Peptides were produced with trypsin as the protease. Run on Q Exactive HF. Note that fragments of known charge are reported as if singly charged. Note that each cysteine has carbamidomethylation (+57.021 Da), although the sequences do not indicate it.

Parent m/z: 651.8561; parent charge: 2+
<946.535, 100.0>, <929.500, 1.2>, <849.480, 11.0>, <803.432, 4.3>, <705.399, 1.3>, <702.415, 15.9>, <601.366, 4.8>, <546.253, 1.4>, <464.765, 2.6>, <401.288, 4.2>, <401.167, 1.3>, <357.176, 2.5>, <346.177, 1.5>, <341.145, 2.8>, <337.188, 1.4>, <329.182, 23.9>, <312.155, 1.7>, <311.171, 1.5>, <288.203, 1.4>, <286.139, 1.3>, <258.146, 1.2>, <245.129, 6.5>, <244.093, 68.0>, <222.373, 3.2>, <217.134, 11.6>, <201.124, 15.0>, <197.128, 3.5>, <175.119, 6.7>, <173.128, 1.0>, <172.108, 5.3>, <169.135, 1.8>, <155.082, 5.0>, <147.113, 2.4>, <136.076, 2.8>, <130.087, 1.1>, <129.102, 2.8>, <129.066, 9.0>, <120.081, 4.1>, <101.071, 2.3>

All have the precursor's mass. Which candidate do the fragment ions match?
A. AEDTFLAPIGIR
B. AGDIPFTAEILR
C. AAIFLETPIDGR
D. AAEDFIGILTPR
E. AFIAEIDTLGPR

The answer is B. Ion types: b and y; matched: 2 for A, 10 for B, 1 for C, 1 for D and 1 for E.

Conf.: very strong, 99%
Peak assignments: 101.071 (a2); 120.081 (immonium F); 129.066 (b2); 175.119 (y1); 217.134 (internal PF-CO); 244.093 (b3); 245.129 (internal PF); 286.139 (internal GDI); 288.203 (y2); 329.182 (a4); 346.177 (internal PFT); 357.176 (b4); 401.288 (y3); 464.765 (y8-H2O++); 546.253 (internal PFTAE); 601.366 (y5); 702.415 (y6); 849.480 (y7); 946.535 (y8)